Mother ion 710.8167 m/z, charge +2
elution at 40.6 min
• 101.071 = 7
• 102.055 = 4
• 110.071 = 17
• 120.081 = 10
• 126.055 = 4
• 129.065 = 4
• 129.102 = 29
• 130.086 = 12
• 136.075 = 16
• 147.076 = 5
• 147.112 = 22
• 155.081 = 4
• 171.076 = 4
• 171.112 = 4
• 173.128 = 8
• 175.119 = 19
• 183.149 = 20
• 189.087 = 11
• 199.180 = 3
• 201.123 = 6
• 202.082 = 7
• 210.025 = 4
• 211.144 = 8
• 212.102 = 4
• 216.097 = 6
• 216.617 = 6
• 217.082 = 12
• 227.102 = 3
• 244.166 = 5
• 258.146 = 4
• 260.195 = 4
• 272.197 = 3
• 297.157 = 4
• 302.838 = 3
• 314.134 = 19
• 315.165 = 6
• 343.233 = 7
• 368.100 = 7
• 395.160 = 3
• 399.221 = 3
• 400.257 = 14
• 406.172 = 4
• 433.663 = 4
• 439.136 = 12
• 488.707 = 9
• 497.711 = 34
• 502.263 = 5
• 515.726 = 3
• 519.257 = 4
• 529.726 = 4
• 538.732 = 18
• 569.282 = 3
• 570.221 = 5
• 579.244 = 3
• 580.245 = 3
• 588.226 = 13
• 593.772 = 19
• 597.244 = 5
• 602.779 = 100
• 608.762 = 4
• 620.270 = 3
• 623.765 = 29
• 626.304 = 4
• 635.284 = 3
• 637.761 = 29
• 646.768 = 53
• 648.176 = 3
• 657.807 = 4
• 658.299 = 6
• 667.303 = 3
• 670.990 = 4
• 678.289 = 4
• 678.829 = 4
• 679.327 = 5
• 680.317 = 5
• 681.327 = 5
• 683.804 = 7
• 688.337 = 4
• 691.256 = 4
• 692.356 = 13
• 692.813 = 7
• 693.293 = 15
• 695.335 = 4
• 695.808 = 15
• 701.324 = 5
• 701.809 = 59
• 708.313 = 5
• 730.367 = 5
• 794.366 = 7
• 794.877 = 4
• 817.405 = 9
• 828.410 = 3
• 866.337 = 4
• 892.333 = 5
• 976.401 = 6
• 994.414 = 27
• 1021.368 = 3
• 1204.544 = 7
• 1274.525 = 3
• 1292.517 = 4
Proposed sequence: SEPIPESNEGPVK + a calcium ion in place of two protons (+37.947 Da) (site open) (90%)
Precursor neutral mass: 1419.619 Da
Ions assigned: 147.112 (y1), 343.233 (y3), 400.257 (y4), 730.367 (y7), 994.414 (y9), 497.711 (y9^2+), 1204.544 (y11), 602.779 (y11^2+), 667.303 (y12^2+), 217.082 (b2), 314.134 (b3), 691.256 (b6), 892.333 (b8), 1021.368 (b9), 1274.525 (b12), 129.102 (y1-H2O), 130.086 (y1-NH3), 626.304 (y6-NH3), 976.401 (y9-H2O), 488.707 (y9-H2O^2+), 593.772 (y11-H2O^2+), 658.299 (y12-H2O^2+), 189.087 (a2), 701.809 (precursor-H2O^2+), 102.055 (imm(E))

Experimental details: The sample material stems from Mus musculus. Experimental condition: strain: C57BL/6; material: jejunum enterocytes. The proteins were cleaved with trypsin. How were the ions fragmented? By HCD.